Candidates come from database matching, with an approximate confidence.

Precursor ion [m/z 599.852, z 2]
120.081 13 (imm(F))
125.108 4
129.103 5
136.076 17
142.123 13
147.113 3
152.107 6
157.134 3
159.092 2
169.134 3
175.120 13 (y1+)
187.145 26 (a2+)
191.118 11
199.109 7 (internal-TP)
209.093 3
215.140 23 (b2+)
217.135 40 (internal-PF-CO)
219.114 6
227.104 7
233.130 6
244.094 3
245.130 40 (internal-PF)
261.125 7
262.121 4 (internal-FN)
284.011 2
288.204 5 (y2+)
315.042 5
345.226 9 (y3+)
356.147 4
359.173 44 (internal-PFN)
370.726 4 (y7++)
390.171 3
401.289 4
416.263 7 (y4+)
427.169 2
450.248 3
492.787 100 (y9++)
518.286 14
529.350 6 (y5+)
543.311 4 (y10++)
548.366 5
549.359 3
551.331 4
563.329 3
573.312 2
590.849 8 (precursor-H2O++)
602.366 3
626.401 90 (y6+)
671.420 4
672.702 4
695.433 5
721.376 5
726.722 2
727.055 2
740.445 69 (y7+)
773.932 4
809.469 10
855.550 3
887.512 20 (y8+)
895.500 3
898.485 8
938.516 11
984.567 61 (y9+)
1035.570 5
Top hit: LTPFNPLAGLR, very strong
Modified residues: none | Chemical formula: C56H91N15O14 | Explained intensity: 73% | Cleavages seen: 10 of 10 | Species: Homo sapiens | Measured neutral mass: 1197.689 Da | Residues the ladder does not order: none

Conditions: Species: Homo sapiens. The experiment used HCD for fragmentation.